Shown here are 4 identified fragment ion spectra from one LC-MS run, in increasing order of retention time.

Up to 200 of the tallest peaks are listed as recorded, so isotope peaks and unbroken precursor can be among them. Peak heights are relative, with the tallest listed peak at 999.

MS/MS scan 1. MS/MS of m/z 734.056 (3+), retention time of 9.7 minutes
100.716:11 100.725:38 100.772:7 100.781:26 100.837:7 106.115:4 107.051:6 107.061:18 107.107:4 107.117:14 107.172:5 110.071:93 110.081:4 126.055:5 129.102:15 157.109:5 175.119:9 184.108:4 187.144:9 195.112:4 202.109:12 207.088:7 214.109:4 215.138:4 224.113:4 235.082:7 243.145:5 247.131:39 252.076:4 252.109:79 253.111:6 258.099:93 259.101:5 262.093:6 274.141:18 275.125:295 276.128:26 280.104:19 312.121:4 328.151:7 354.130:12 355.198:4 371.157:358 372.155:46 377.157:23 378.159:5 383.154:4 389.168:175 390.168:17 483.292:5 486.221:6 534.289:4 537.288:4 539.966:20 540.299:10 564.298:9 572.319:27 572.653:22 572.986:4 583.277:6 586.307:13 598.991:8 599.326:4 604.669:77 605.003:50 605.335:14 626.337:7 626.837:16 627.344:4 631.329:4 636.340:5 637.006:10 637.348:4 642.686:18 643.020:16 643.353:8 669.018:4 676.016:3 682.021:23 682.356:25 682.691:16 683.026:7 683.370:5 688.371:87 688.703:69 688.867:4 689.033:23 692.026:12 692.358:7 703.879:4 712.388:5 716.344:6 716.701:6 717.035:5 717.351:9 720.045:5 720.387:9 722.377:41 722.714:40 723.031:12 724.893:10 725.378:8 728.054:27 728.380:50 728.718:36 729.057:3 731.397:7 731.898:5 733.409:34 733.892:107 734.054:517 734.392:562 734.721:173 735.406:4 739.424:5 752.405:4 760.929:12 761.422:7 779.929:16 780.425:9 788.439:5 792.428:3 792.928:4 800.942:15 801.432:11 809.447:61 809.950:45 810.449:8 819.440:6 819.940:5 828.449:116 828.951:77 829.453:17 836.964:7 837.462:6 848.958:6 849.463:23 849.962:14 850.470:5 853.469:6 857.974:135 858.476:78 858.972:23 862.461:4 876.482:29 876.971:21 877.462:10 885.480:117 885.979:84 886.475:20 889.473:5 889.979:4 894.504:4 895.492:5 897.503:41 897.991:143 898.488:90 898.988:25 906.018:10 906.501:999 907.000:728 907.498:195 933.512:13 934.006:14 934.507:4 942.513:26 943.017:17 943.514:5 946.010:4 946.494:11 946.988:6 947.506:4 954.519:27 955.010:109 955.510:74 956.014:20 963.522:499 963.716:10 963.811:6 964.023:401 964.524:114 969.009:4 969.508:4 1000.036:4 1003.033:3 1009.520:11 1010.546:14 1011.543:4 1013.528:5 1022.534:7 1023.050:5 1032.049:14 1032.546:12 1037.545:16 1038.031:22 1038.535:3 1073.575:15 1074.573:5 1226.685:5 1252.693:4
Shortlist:
1) HHNPPPPPPRPPHRPQWR | 90%
Modified residues: none; Calculated mass: 2199.1463 Da; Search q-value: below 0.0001; Neutral mass: 2199.146 Da; Residues the ladder does not order: P8-R10, P11-R14, P15-W17
Annotation:
110.071: imm H
157.109: y1-H2O
175.119: y1
195.112: internal PP
224.113: internal HN-CO
247.131: a2
252.109: internal HN
253.111: internal HN 13C
275.125: b2
276.128: b2 13C
371.157: b3-H2O
389.168: b3
390.168: b3 13C
486.221: b4
537.288: y8^2
564.298: b10^2
583.277: b5
586.307: y4
604.669: y15^3
605.003: y15^3 13C
605.335: y15^3 13C2
642.686: y16^3
643.020: y16^3 13C
643.353: y16^3 13C2
688.371: y17^3
688.703: y17^3 13C
689.033: y17^3 13C2
703.879: y11-NH3^2
712.388: y11^2
725.378: y5-NH3
728.054: precursor-H2O^3
728.380: precursor-NH3^3
728.718: precursor-NH3^3 13C
729.057: precursor-NH3^3 13C2
734.054: precursor^3
734.392: precursor^3 13C
734.721: precursor^3 13C2
752.405: y12-NH3^2
800.942: y13-NH3^2
809.447: y13^2
809.950: y13^2 13C
810.449: y13^2 13C2
849.463: y14-NH3^2
849.962: y14-NH3^2 13C
850.470: y14-NH3^2 13C2
857.974: y14^2
858.476: y14^2 13C
858.972: y14^2 13C2
897.991: y15-NH3^2
898.488: y15-NH3^2 13C
898.988: y15-NH3^2 13C2
906.501: y15^2
907.000: y15^2 13C
907.498: y15^2 13C2
955.010: y16-NH3^2
955.510: y16-NH3^2 13C
956.014: y16-NH3^2 13C2
963.522: y16^2
964.023: y16^2 13C
964.524: y16^2 13C2
1013.528: b17^2
1032.049: y17^2
1032.546: y17^2 13C
1073.575: y8
1074.573: y8 13C

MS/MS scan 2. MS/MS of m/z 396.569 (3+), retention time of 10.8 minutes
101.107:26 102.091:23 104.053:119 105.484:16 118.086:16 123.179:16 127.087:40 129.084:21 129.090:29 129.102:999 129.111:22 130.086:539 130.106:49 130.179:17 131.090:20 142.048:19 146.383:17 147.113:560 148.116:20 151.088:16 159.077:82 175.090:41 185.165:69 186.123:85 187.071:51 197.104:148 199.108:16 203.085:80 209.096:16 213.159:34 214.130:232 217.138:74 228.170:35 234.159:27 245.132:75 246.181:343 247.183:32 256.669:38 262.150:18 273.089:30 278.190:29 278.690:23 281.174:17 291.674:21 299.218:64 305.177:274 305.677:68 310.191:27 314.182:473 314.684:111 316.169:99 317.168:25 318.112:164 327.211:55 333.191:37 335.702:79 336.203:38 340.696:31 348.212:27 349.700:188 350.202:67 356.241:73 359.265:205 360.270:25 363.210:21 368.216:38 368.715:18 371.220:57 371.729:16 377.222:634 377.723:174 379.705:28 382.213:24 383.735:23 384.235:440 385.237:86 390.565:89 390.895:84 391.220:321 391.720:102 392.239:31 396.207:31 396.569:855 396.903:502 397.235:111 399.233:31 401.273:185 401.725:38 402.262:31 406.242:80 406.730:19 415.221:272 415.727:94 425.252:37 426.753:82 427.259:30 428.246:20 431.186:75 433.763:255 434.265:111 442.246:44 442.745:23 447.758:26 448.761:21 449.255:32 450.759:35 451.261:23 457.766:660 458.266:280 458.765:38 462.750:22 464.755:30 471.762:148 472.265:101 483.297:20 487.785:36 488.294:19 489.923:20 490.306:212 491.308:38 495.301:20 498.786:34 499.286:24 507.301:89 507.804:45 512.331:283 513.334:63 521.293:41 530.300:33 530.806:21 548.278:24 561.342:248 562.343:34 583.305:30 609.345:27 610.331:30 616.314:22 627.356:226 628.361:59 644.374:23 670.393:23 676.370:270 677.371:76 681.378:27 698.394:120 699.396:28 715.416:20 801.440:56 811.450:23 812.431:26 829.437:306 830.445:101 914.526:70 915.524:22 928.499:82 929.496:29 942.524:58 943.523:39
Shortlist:
1) GRIGKDAMIVK | 99%
Modified residues: none; Calculated mass: 1186.6856 Da; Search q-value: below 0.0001; Neutral mass: 1186.685 Da; Residues the ladder does not order: G1-R2
Annotation:
101.107: imm K
104.053: imm M
129.102: y1-H2O
130.086: y1-NH3
130.106: y1-H2O 13C
131.090: y1-NH3 13C
147.113: y1
148.116: y1 13C
159.077: internal DA-CO
175.090: internal AM-CO
185.165: internal IV-CO
186.123: internal GK
187.071: internal DA
197.104: b2-NH3
203.085: internal AM
213.159: internal IV
214.130: b2
217.138: internal MI-CO
228.170: y2-H2O
245.132: internal MI
246.181: y2
247.183: y2 13C
256.669: b5^2
281.174: y5^2
299.218: a3
305.177: b6-H2O^2
305.677: b6-H2O^2 13C
310.191: b3-NH3
314.182: b6^2
314.684: b6^2 13C
316.169: internal AMI
318.112: internal DAM
327.211: b3
340.696: b7-H2O^2
349.700: b7^2
350.202: b7^2 13C
356.241: a4
359.265: y3
360.270: y3 13C
384.235: b4
385.237: b4 13C
390.565: precursor-H2O^3
390.895: precursor-H2O^3 13C
396.569: precursor^3
396.903: precursor^3 13C
397.235: precursor^3 13C2
415.221: b8^2
471.762: b9^2
472.265: b9^2 13C
487.785: y9^2
490.306: y4
491.308: y4 13C
495.301: b5-NH3
512.331: b5
513.334: b5 13C
521.293: b10^2
561.342: y5
562.343: y5 13C
609.345: b6-H2O
610.331: b6-NH3
627.356: b6
628.361: b6 13C
676.370: y6
677.371: y6 13C
698.394: b7
699.396: b7 13C
801.440: a8
829.437: b8
830.445: b8 13C
914.526: a9
915.524: a9 13C
942.524: b9
943.523: b9 13C

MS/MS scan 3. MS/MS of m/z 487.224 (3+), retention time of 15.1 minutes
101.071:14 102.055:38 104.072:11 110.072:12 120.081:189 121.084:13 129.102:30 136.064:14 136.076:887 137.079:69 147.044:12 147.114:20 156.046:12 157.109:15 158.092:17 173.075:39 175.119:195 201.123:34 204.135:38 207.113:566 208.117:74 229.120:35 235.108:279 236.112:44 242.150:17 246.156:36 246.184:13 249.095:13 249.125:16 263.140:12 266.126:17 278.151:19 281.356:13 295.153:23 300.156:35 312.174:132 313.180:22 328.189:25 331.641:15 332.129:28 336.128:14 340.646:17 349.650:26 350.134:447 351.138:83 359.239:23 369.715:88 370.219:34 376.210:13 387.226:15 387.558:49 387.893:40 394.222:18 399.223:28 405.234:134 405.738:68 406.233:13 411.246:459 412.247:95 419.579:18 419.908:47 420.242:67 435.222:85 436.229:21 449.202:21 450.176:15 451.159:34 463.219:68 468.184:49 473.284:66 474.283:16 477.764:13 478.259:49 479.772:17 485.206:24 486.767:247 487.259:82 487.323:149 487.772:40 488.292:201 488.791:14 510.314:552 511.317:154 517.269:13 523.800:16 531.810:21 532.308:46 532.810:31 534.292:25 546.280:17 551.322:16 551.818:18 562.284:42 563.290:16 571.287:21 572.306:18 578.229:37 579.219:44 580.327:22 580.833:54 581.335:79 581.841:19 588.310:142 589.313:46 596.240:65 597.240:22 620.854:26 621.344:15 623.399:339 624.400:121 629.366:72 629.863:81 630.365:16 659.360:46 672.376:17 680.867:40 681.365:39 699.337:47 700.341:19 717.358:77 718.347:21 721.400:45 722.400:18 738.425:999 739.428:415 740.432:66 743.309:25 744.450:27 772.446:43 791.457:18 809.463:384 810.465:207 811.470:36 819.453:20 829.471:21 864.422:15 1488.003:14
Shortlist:
1) QHSDQFEDNLAR | 90%
Modified residues: none; Calculated mass: 1458.6488 Da; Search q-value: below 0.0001; Neutral mass: 1458.650 Da; Residues the ladder does not order: Q1-H2, S3-D4
Annotation:
101.071: a1
102.055: imm E
110.072: imm H
120.081: imm F
121.084: imm F 13C
157.109: y1-H2O
158.092: y1-NH3
175.119: y1
246.156: y2
249.095: b2-NH3
266.126: b2
336.128: b3-NH3
359.239: y3
450.176: b4-H2O
451.159: b4-NH3
468.184: b4
473.284: y4
474.283: y4 13C
571.287: y5-NH3
578.229: b5-H2O
579.219: b5-NH3
588.310: y5
589.313: y5 13C
596.240: b5
597.240: b5 13C
699.337: y6-H2O
700.341: y6-H2O 13C
717.358: y6
743.309: b6
864.422: y7
Probable co-eluting peptide: YADLVVHR (2+), giving b2 235.108, b3 350.134, y3 411.246, b4 463.219, y4 510.314, b5 562.284, y5 623.399, y6 738.425, y7 809.463

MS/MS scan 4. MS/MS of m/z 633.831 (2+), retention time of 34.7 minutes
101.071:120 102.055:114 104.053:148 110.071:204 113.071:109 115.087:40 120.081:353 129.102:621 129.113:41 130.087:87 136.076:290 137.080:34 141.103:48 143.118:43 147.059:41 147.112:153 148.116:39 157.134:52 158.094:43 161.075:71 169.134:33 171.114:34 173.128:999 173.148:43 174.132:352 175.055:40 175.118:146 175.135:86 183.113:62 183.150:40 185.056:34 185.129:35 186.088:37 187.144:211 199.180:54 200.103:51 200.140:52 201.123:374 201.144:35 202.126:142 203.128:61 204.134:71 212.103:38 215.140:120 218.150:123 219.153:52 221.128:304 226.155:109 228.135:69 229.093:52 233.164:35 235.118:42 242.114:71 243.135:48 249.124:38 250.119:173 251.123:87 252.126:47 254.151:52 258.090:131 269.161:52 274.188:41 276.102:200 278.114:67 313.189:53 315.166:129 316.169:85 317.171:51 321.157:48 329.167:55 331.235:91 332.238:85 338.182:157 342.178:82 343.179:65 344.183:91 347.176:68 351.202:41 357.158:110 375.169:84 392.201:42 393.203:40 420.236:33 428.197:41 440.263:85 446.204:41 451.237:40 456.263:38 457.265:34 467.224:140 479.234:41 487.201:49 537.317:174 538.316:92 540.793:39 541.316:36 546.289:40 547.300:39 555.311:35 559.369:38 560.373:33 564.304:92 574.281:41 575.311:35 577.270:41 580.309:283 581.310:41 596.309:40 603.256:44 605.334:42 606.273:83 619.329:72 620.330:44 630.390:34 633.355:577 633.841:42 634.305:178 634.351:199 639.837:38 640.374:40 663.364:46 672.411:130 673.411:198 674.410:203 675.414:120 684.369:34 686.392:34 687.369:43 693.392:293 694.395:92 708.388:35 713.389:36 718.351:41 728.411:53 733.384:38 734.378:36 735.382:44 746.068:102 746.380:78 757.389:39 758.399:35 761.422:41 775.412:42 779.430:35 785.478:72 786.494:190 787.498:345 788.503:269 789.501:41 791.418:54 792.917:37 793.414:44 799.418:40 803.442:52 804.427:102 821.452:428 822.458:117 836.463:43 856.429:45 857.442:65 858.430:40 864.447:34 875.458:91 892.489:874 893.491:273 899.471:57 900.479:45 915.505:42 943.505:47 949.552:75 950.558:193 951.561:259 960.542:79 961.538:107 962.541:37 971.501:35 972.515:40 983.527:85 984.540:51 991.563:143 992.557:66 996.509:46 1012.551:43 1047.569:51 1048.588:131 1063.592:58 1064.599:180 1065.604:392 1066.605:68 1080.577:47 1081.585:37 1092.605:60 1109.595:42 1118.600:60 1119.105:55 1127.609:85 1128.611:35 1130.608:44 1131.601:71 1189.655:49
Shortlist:
1) ACTVAQLIEYR | 99%
Modified residues: none; Calculated mass: 1265.6438 Da; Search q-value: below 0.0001; Neutral mass: 1265.647 Da; Residues the ladder does not order: A1-C2
Annotation:
101.071: imm Q
102.055: imm E
129.113: imm R
136.076: imm Y
137.080: imm Y 13C
147.059: a2
158.094: y1-NH3
175.055: b2
175.118: y1
258.090: b3-H2O
276.102: b3
313.189: internal AQL
321.157: y2-NH3
338.182: y2
347.176: a4
357.158: b4-H2O
375.169: b4
428.197: b5-H2O
446.204: b5
467.224: y3
580.309: y4
581.310: y4 13C
693.392: y5
694.395: y5 13C
803.442: y6-H2O
804.427: y6-NH3
821.452: y6
822.458: y6 13C
875.458: y7-NH3
892.489: y7
893.491: y7 13C
991.563: y8
1092.605: y9

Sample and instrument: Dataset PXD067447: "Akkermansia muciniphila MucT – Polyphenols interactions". The analysed material came from Akkermansia muciniphila ATCC BAA-835. Sample details: strain: MucT (ATCC BAA-835); material: cells; medium: basal medium; treatment: vehicle control; time: 12 h. Digestion was done with trypsin. Fragment spectra were generated by HCD and measured on Orbitrap Exploris 480.